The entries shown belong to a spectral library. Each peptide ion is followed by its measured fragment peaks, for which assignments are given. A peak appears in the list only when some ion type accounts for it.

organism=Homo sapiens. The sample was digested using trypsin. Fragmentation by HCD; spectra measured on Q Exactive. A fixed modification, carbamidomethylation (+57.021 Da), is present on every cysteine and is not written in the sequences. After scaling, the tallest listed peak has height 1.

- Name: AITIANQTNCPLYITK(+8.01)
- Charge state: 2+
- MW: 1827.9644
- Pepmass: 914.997
101.072 0.077 = imm. Q
136.076 0.114 = imm. Y
137.117 0.134 = y1-H2O+
155.127 0.203 = y1+
157.134 0.426 = a2+
185.129 0.600 = b2+
187.145 0.417 = internal IT-CO
197.129 0.089 = internal IT-H2O
215.140 0.305 = internal IT
238.166 0.087 = y2-H2O+
243.110 0.091 = internal NQ
256.175 0.641 = y2+
268.166 0.770 = b3-H2O+
286.177 1.000 = b3+
369.259 0.442 = y3+
371.266 0.095 = a4+
374.208 0.137 = internal PLY
381.251 0.347 = b4-H2O+
399.262 0.154 = b4+
452.290 0.081 = b5-H2O+
470.299 0.082 = b5+
532.324 0.312 = y4+
742.461 0.556 = y6+
902.493 0.202 = y7+
1016.536 0.241 = y8+
1117.583 0.395 = y9+
1228.617 0.097 = y10-NH3+
1245.644 0.151 = y10+
1359.685 0.332 = y11+
1413.699 0.085 = y12-NH3+
1430.724 0.328 = y12+
$$$$
Certainty: 90%

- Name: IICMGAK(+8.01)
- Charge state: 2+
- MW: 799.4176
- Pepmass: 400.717
133.043 0.100 = imm. C(cam)
137.117 0.171 = y1-H2O+
155.128 0.205 = y1+
199.181 0.798 = a2+
226.165 0.150 = y2+
283.187 0.315 = y3+
349.100 0.321 = internal CMG
414.228 0.169 = y4+
420.136 0.124 = internal CMGA
574.256 1.000 = y5+
687.344 0.588 = y6+
$$$$
Certainty: 99%

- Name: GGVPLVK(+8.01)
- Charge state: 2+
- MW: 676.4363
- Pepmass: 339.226
115.051 0.068 = b2+
137.117 0.204 = y1-H2O+
155.128 0.319 = y1+
186.124 0.064 = a3+
214.120 0.059 = b3+
232.670 0.224 = y4++
236.185 0.067 = y2-H2O+
254.196 0.455 = y2+
310.213 0.231 = internal VPL
367.281 0.116 = y3+
464.334 1.000 = y4+
563.404 0.056 = y5+
$$$$
Certainty: 99%

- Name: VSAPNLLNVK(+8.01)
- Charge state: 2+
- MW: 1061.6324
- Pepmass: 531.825
155.127 0.260 = y1+
159.113 0.296 = a2+
169.097 0.875 = b2-H2O+
187.108 0.413 = b2+
212.104 0.217 = internal PN
240.135 0.366 = b3-H2O+
325.187 0.244 = internal PNL
368.238 0.261 = y3+
403.258 0.924 = y7++
594.404 0.199 = y5+
708.446 0.471 = y6+
805.503 1.000 = y7+
876.529 0.208 = y8+
963.570 0.176 = y9+
$$$$
Certainty: 99%

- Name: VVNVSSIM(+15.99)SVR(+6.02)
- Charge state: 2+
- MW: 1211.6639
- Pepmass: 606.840
171.150 1.000 = a2+
181.139 0.162 = y1+
199.145 0.624 = b2+
313.187 0.705 = b3+
450.279 0.139 = y4-CH4SO+
650.390 0.166 = y6-CH4SO+
714.396 0.230 = y6+
737.425 0.650 = y7-CH4SO+
801.426 0.851 = y7+
836.499 0.224 = y8-CH4SO+
900.490 0.206 = y8+
950.540 0.581 = y9-CH4SO+
1014.542 0.525 = y9+
$$$$
Certainty: 99%